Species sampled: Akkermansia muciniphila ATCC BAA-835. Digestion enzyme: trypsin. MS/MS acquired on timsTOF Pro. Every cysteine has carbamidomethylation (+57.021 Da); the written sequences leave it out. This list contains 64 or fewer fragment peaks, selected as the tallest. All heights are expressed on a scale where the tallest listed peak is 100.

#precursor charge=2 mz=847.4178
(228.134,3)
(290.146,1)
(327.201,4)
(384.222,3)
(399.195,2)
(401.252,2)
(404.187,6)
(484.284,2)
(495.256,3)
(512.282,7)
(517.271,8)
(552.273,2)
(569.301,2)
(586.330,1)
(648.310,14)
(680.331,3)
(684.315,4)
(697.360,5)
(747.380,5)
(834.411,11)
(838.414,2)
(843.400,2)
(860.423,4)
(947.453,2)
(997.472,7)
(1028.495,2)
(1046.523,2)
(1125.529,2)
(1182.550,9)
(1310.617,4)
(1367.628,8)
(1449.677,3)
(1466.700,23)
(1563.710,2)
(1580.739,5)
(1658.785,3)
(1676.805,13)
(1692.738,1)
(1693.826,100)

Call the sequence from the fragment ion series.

The precursor has m/z 847.4178 and charge 2+, which gives a neutral mass of 1692.821 Da.

Series: y; read from: C-terminus; start: water plus a proton (19.018):
y2 290.146: +271.128 = a gap consistent with D + R
y3 404.187: +114.041 = N
y4 517.271: +113.084 = L/I
y5 648.310: +131.039 = M
y6 747.380: +99.070 = V
y7 834.411: +87.031 = S
y8 997.472: +163.061 = Y
y9 1125.529: +128.057 = Q
y10 1182.550: +57.021 = G
y11 1310.617: +128.067 = Q
y12 1367.628: +57.011 = G
y13 1466.700: +99.072 = V
y14 1580.739: +114.039 = N
Between the last y ion and the whole peptide (MH+): 113.09 = L/I

In the b series, reading runs from the N-terminus and begins at a proton (1.007):
b2 228.134: +227.127 = a gap consistent with A + R, or L/I + N, or Q + V
b3 327.201: +99.067 = V
b4 384.222: +57.021 = G
b5 512.282: +128.060 = Q
b6 569.301: +57.019 = G
b7 697.360: +128.059 = Q
b8 860.423: +163.063 = Y
b9 947.453: +87.030 = S
b10 1046.523: +99.070 = V

Putting the steps together: LNVGQGQYSVMLN[271.128 Da]. This is not a full sequence. Any L could be I.

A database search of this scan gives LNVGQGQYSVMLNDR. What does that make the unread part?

271.128: DR, 271.128 by calculation
Whole peptide: calculated 1692.825 Da, measured 1692.821.

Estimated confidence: 0.99
What each peak is: b2+ (228.134), y2+ (290.146), b3+ (327.201), b4+ (384.222), internal NVGQ (399.195), y3+ (404.187), a5+ (484.284), b5-NH3+ (495.256), b5+ (512.282), y4+ (517.271), b6-NH3+ (552.273), b6+ (569.301), y5+ (648.310), b7-NH3+ (680.331), y12++ (684.315), b7+ (697.360), y6+ (747.380), y7+ (834.411), parent-H2O++ (838.414), b8-NH3+ (843.400), b8+ (860.423), b9+ (947.453), y8+ (997.472), b10+ (1046.523), y9+ (1125.529), y10+ (1182.550), y11+ (1310.617), y12+ (1367.628), y13-NH3+ (1449.677), y13+ (1466.700), y14-NH3+ (1563.710), y14+ (1580.739), parent+ (1693.826)